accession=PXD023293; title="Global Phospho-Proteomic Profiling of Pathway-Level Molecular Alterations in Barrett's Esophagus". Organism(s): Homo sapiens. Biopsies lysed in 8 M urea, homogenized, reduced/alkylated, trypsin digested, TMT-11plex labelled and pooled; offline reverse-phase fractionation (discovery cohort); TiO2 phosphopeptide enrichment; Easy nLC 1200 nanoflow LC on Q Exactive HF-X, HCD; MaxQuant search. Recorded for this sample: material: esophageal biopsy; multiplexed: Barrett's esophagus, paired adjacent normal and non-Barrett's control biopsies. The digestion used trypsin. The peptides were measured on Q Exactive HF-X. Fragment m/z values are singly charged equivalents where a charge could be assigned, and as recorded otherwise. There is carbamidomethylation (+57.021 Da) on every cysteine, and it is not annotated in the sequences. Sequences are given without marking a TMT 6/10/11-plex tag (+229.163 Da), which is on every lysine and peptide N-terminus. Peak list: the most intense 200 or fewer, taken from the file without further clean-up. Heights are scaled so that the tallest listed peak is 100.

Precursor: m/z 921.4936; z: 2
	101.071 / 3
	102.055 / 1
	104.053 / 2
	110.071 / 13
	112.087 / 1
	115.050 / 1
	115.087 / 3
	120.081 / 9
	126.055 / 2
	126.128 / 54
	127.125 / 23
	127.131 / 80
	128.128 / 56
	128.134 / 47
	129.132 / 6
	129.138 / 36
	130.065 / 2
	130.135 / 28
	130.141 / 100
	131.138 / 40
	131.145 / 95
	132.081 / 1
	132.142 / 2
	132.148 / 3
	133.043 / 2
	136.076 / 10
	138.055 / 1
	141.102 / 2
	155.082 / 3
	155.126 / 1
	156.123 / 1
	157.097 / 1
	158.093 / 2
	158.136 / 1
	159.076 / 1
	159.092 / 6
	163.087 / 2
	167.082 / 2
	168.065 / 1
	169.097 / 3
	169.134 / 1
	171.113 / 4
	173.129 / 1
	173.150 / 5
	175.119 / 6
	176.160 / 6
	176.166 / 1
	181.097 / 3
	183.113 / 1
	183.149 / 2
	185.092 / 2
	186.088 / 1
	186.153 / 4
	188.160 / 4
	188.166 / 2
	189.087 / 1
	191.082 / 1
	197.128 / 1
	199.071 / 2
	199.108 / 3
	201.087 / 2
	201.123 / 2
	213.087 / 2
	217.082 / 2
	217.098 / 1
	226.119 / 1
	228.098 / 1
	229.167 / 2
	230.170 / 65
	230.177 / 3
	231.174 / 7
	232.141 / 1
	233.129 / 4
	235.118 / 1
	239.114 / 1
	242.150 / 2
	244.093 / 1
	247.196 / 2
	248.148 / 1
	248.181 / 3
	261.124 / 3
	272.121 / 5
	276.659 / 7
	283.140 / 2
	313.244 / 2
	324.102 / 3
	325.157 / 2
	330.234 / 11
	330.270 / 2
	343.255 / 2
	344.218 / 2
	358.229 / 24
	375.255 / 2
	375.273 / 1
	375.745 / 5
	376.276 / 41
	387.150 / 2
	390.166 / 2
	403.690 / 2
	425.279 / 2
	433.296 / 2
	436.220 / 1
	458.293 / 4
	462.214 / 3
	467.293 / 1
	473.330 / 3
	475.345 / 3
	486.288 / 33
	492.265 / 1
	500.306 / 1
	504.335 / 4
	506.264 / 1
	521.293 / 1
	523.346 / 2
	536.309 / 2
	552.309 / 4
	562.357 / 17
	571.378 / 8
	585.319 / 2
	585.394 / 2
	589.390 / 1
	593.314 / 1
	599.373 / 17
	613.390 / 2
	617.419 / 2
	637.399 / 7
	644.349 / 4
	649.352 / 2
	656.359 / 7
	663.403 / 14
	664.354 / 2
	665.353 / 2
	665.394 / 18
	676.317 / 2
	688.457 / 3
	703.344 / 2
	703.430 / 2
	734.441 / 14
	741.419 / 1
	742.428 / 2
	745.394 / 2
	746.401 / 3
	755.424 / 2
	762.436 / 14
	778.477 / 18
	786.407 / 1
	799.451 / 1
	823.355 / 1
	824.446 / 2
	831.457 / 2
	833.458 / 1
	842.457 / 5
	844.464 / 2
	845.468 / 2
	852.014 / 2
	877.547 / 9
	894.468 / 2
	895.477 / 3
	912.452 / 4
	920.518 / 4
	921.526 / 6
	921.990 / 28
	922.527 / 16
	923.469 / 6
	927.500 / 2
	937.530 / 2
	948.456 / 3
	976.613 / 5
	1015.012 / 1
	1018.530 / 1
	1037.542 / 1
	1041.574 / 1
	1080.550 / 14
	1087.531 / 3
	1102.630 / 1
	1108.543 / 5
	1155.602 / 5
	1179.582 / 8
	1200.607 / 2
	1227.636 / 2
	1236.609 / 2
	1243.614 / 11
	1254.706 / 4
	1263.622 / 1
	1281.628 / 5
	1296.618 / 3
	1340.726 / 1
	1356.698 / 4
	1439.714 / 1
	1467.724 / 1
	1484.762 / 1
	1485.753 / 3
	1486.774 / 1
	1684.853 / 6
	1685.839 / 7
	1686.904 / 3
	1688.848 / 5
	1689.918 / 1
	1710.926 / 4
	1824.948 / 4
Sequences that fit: {"QQIYCWATWK": "99%"}
Elemental formula: C81[13C]8H130N18[15N]2O20S; Precursor mass error: +1.4 ppm; Explained intensity: 66%; Protein match: Polyunsaturated fatty acid lipoxygenase ALOX12 (ALOX12, P18054); Position in protein: 136-145; Organism: Homo sapiens; Measured neutral mass: 1840.973 Da; Order not shown by the fragments: C5-W6
Peak annotations:
- y1, 376.276
- y2, 562.357
- y3, 663.403
- y4, 734.441
- y6, 1080.550
- y7, 1243.614
- y8, 1356.698
- y9, 1484.762
- b1, 358.229
- b2, 486.288
- b3, 599.373
- b4, 762.436
- b6, 1108.543
- b7, 1179.582
- y9-NH3, 1467.724
- a1, 330.234
- a2, 458.293
- a3, 571.378
- internal QI, 242.150
- internal YC, 324.102
- Q immonium, 101.071
- C(cam) immonium, 133.043
- Y immonium, 136.076
- W immonium, 159.092
- cleaved tag, 230.170
- reporter ion, 126.128
- reporter ion, 127.125
- reporter ion, 127.131
- reporter ion, 128.128
- reporter ion, 128.134
- reporter ion, 129.132
- reporter ion, 129.138
- reporter ion, 130.135
- reporter ion, 130.141
- reporter ion, 131.138
- reporter ion, 131.145
- reporter ion isotope, 132.142
- reporter ion isotope, 132.148
- cleaved tag isotope, 231.174